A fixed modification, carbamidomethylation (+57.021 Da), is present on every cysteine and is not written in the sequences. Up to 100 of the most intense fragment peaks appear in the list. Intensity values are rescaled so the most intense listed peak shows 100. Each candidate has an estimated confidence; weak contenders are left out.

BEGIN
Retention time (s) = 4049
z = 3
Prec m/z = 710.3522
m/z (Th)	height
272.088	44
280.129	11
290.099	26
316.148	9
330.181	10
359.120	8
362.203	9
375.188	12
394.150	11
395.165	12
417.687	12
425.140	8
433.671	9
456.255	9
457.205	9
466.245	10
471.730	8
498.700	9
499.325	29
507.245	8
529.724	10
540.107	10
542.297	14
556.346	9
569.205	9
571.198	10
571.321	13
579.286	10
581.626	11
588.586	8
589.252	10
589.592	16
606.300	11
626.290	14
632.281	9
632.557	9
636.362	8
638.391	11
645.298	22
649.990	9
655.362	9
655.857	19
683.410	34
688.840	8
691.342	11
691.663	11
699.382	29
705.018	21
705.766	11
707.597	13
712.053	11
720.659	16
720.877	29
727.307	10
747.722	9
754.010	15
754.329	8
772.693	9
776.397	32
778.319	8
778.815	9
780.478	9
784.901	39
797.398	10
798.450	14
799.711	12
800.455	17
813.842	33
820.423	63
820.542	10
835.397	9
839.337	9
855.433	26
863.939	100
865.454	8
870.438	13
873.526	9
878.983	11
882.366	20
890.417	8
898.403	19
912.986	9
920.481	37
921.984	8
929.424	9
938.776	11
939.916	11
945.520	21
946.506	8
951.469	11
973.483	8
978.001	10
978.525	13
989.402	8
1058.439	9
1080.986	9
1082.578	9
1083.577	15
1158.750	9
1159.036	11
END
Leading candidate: SSDISAQMNLHFVQLEPGR 0.99
Calculated monoisotopic mass: 2128.0371 Da; Residues whose order the peaks leave open: N9-L10, L15-R19
Fragment ions:
- 272.088: b3-H2O
- 290.099: b3
- 571.321: y5
- 655.362: y11(2+)
- 699.382: y6
- 720.877: y12(2+)
- 776.397: y13-NH3(2+)
- 784.901: y13(2+)
- 798.450: y7
- 820.423: y14(2+)
- 855.433: y15-NH3(2+)
- 863.939: y15(2+)
- 920.481: y16(2+)
- 945.520: y8
- 978.001: y17(2+)
- 1082.578: y9

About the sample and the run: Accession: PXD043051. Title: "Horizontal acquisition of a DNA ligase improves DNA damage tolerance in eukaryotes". Organism(s): Adineta vaga. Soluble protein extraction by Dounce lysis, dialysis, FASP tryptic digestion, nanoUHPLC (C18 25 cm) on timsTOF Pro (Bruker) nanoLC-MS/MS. Conditions of this sample: material: whole animal soluble protein extract. Digestion enzyme: trypsin. Tandem mass spectra were obtained on timsTOF Pro.